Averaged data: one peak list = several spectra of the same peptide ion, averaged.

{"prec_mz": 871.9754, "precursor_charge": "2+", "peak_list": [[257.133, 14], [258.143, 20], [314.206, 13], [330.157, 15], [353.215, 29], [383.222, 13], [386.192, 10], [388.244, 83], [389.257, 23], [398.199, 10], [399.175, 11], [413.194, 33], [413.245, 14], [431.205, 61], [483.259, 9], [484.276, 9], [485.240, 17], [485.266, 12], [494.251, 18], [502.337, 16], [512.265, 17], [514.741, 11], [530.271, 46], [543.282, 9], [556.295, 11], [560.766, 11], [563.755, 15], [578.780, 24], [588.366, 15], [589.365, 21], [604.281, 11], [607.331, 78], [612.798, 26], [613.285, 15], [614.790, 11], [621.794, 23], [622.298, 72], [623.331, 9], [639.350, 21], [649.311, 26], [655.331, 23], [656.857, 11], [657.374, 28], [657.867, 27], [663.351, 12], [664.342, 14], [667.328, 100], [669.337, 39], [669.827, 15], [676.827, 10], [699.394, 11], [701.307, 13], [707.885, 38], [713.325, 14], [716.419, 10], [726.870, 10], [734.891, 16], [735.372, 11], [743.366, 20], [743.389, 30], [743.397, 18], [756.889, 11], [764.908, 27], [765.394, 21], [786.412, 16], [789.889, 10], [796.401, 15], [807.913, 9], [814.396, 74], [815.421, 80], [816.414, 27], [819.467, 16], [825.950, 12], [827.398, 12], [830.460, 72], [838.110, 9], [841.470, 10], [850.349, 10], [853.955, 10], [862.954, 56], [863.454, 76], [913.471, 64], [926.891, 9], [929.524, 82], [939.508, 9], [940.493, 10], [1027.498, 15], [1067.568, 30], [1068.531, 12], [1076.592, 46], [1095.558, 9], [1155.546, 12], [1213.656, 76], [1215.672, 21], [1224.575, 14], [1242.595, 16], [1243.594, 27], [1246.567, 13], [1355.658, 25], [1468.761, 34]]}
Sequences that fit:
#1 ITDTVHFVNQSILQK: almost certain
Mods: none
Elemental formula: C78H127N21O24
Backbone bonds with an ion: 13 of 14
Order not shown by the fragments: Q14-K15
Fragment ions: y3 = 388.244 | y5 = 588.366 | y6 = 716.419 | y7 = 830.460 | y8 = 929.524 | y9 = 1076.592 | y10 = 1213.656 | y10^2+ = 607.331 | y11^2+ = 656.857 | y13^2+ = 764.908 | y14^2+ = 815.421 | b3 = 330.157 | b4 = 431.205 | b5 = 530.271 | b6 = 667.328 | b7 = 814.396 | b8 = 913.471 | b9 = 1027.498 | b10 = 1155.546 | b11 = 1242.595 | b11^2+ = 621.794 | b12 = 1355.658 | b13 = 1468.761 | b13^2+ = 734.891 | y2-NH3 = 258.143 | y6-NH3 = 699.394 | b4-H2O = 413.194 | b5-H2O = 512.265 | b6-H2O = 649.311 | b7-H2O = 796.401 | b11-H2O = 1224.575 | b11-H2O^2+ = 612.798 | b11-NH3^2+ = 613.285 | b12-H2O^2+ = 669.337 | b12-NH3^2+ = 669.827 | b14-H2O^2+ = 789.889 | a7 = 786.412 | precursor-H2O^2+ = 862.954 | precursor-NH3^2+ = 863.454 | int. SIL = 314.206 | int. VHFV = 483.259 | int. TVHF = 485.240

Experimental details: Organism: Zea mays. MS/MS fragmentation: CID.